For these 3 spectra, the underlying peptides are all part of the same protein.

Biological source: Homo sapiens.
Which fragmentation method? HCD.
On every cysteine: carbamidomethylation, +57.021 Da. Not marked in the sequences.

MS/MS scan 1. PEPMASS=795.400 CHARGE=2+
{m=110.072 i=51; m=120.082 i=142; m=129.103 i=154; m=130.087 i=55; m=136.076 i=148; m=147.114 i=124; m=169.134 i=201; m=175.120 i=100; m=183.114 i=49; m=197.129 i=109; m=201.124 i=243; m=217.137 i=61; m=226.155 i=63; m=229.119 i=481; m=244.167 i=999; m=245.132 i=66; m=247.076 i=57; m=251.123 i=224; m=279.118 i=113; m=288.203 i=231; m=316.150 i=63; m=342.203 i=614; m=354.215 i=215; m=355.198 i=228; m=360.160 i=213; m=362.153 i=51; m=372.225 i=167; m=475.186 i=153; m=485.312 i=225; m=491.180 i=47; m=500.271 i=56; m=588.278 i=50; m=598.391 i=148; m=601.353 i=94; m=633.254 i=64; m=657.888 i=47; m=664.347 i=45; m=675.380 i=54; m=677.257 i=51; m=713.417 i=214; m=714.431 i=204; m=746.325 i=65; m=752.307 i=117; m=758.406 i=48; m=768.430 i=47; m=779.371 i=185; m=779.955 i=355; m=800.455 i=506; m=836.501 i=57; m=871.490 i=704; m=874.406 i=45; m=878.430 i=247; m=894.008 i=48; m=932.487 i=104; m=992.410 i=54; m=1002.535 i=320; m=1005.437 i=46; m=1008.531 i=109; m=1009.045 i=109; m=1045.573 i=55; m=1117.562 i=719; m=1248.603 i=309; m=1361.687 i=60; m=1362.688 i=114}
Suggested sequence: IDLMDMASDILQPK (confident)
Peak labels:
147.114  y1
244.167  y2
372.225  y3
485.312  y4
598.391  y5
713.417  y6
800.455  y7
871.490  y8
1002.535  y9
1117.562  y10
1248.603  y11
1361.687  y12
229.119  b2
342.203  b3
588.278  b5
992.410  b9
129.103  y1-H2O
130.087  y1-NH3
226.155  y2-H2O
354.215  y3-H2O
355.198  y3-NH3
201.124  a2
217.137  int(LM-CO)
245.132  int(LM)
247.076  int(MD)
316.150  int(SDI)
360.160  int(DLM)
475.186  int(DLMD)

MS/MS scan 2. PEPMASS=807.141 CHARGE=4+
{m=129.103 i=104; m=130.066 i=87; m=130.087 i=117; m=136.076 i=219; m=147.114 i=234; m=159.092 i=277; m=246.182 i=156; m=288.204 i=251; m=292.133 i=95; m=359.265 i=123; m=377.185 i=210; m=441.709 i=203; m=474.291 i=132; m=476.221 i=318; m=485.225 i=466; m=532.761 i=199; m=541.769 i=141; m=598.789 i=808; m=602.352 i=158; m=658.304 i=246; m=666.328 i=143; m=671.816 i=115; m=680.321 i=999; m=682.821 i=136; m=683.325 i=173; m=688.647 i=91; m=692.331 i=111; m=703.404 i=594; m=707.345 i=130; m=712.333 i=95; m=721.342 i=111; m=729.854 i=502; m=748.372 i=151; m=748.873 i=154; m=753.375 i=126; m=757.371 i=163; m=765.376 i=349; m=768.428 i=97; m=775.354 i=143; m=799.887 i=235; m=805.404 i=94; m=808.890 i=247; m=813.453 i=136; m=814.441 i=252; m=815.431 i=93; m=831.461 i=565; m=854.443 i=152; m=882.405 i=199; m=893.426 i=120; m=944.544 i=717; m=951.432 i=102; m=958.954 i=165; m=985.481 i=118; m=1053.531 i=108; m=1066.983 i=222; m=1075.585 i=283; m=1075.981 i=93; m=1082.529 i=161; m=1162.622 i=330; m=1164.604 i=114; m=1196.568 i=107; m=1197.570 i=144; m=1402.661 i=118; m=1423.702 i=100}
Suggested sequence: SRDHSVAESLNYVASWNM(+15.99)SMLQTQDLVK (confident)
Peak labels:
147.114  y1
246.182  y2
359.265  y3
474.291  y4
602.352  y5
703.404  y6
831.461  y7
944.544  y8
1075.585  y9
1162.622  y10
1423.702  y12
805.404  y13(2+)
292.133  b5(2+)
753.375  b7
377.185  b7(2+)
882.405  b8
441.709  b8(2+)
485.225  b9(2+)
1082.529  b10
541.769  b10(2+)
1196.568  b11
598.789  b11(2+)
680.321  b12(2+)
729.854  b13(2+)
765.376  b14(2+)
808.890  b15(2+)
958.954  b17(2+)
688.647  b18(3+)
1075.981  b19(2+)
129.103  y1-H2O
130.087  y1-NH3
813.453  y7-H2O
814.441  y7-NH3
951.432  b9-H2O
476.221  b9-H2O(2+)
532.761  b10-H2O(2+)
671.816  b12-NH3(2+)
721.342  b13-NH3(2+)
799.887  b15-H2O(2+)
893.426  b16-NH3(2+)
1066.983  b19-H2O(2+)
136.076  Y immonium
159.092  W immonium
1197.570  b11 M+1

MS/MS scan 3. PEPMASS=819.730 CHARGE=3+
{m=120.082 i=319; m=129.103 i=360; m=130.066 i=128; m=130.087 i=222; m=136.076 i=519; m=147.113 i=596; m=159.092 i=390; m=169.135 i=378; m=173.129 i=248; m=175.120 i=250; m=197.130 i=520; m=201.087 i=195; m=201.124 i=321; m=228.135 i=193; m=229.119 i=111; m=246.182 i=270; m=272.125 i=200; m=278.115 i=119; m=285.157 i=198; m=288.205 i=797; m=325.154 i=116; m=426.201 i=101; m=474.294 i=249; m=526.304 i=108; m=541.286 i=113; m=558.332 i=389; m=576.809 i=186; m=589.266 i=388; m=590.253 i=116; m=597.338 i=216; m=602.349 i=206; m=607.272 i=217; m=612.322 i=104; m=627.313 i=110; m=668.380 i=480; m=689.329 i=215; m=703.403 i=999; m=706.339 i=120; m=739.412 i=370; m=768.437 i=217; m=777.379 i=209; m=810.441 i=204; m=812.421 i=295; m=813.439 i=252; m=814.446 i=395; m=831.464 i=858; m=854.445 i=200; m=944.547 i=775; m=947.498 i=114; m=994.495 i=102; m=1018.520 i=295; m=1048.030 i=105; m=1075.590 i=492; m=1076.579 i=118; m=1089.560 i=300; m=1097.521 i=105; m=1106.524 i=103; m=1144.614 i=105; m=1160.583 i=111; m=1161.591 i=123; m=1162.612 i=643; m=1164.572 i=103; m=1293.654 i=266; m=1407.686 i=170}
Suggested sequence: ESLNYVASWNMSMLQTQDLVK (confident)
Peak labels:
147.113  y1
246.182  y2
474.294  y4
602.349  y5
703.403  y6
831.464  y7
944.547  y8
1075.590  y9
1162.612  y10
1293.654  y11
1407.686  y12
1164.572  y20(2+)
607.272  b5
706.339  b6
777.379  b7
129.103  y1-H2O
130.087  y1-NH3
813.439  y7-H2O
814.446  y7-NH3
1144.614  y10-H2O
426.201  b4-H2O
589.266  b5-H2O
590.253  b5-NH3
173.129  int(SL-CO)
201.124  int(SL)
228.135  int(LN)
229.119  int(DL)
278.115  int(NY)
136.076  Y immonium
159.092  W immonium

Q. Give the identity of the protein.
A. Delta(3,5)-Delta(2,4)-dienoyl-CoA isomerase, mitochondrial (ECH1, Q13011).

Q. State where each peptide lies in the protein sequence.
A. IDLMDMASDILQPK (118-131), SRDHSVAESLNYVASWNMSMLQTQDLVK (282-309), ESLNYVASWNMSMLQTQDLVK (289-309).

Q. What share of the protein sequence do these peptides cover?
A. 13% of the protein: 42 of 328 residues.